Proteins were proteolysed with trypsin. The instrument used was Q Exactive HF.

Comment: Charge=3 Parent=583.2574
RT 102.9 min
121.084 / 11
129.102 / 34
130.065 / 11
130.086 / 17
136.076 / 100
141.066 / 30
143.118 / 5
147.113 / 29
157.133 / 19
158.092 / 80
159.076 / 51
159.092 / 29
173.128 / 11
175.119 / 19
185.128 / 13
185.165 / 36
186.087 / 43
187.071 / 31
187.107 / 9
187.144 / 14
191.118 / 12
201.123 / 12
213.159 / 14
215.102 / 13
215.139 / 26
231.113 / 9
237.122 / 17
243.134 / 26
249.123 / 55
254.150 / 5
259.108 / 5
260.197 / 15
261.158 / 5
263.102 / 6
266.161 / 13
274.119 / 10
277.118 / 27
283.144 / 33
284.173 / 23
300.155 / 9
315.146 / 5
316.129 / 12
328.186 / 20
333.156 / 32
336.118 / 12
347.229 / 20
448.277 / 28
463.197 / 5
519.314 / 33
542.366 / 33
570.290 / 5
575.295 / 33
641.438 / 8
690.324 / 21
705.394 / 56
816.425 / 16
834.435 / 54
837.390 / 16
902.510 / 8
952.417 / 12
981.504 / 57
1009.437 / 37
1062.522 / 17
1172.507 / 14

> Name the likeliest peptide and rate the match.
DAIEFYGDFDGSFHK (confidence 99%)

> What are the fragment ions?
147.11: y1
284.17: y2
575.30: y5
690.32: y6
837.39: y7
952.42: y8
1009.44: y9
1172.51: y10
187.07: b2
300.16: b3
129.10: y1-H2O
130.09: y1-NH3
266.16: y2-H2O
159.08: a2
336.12: internal YGD
136.08: imm Y
Likely interfering peptide: NAFEWATSLK/2 at m/z 583.80, with b2 186.09, y2 260.20, b3 333.16, y3 347.23, y4 448.28, y5 519.31, y6 705.39, y7 834.44, y8 981.50